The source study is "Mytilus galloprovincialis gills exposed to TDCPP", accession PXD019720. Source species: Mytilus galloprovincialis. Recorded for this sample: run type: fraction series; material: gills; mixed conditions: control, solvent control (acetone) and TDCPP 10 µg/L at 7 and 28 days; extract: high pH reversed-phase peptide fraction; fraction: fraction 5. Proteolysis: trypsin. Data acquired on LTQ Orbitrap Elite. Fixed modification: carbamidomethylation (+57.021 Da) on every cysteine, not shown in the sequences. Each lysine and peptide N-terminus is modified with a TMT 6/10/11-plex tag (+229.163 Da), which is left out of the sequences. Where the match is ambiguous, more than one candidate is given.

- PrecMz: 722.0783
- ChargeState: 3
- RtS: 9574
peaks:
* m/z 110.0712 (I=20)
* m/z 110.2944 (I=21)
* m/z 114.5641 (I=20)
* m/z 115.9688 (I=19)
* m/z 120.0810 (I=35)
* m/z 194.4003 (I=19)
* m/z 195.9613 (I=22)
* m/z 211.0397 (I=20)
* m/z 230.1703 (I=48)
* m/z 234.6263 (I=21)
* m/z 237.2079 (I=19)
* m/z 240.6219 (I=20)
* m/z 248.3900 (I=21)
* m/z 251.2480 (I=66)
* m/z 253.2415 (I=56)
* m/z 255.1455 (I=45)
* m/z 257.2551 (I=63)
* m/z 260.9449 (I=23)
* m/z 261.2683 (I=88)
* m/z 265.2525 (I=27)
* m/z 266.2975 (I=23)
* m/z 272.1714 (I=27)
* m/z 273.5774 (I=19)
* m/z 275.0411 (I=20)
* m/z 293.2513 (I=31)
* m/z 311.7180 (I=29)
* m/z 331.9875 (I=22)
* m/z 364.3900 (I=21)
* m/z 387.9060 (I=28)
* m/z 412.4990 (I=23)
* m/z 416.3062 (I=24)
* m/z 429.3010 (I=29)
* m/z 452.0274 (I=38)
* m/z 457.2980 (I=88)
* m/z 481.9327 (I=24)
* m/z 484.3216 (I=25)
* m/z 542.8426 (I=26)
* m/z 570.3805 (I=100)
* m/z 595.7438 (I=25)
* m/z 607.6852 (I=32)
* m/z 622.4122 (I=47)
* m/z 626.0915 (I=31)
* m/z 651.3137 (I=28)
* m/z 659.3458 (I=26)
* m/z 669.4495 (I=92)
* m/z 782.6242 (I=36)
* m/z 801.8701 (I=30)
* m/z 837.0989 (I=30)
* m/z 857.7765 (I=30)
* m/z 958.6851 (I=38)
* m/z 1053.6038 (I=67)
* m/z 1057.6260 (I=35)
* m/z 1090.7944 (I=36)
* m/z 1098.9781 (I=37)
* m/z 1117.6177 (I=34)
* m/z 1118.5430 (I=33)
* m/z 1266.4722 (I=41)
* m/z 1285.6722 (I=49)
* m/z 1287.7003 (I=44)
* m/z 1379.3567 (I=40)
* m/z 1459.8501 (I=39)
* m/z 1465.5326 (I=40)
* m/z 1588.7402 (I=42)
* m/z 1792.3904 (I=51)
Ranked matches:
- NLIVPTEDPSGQSIVLPR (90%)
PTMs: only the fixed ones | Precursor mass error: +1.3 ppm | Intensity explained: 23% | Bonds covered: 6 of 17 | Species: Mytilus galloprovincialis | Measured neutral mass: 2163.213 Da
Identified fragments: intact tag (230.1703) | y2-NH3 (255.1455) | y2 (272.1714) | a2 (429.3010) | b2 (457.2980) | y4 (484.3216) | b3 (570.3805) | b4 (669.4495) | y10 (1053.6038)